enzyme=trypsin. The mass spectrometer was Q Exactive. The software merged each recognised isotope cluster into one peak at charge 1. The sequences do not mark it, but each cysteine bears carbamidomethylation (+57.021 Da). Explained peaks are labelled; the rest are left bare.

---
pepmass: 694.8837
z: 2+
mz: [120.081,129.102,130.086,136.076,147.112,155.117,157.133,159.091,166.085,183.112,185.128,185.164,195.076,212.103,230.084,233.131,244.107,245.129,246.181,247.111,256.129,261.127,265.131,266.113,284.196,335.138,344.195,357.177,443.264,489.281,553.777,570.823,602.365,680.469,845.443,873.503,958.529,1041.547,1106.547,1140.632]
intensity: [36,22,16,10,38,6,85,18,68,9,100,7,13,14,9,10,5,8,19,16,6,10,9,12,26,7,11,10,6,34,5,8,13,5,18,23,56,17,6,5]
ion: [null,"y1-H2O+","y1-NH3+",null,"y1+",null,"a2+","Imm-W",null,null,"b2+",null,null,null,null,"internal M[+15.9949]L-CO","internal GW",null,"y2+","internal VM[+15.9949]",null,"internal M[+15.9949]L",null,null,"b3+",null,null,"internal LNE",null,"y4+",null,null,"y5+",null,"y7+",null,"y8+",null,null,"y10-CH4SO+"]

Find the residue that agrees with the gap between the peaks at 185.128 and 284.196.
The gap equals 99.068 and corresponds to valine (V), which has a residue mass of 99.068.

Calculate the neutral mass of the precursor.
Subtract 1.00728 from the m/z and multiply the result by 2: 1387.753 Da.

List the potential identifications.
{"ALVM[+15.9949]LNELGWVK": 0.99}

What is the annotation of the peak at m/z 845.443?
That's y7+ at m/z 845.443, in other words the last 7 residues (NELGWVK), charge 1+.

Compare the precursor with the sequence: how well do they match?
Theoretical m/z 694.8840; mass error -0.4 ppm.

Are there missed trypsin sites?
No missed cleavages.

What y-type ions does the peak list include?
y1, y2, y4, y5, y7 and y8.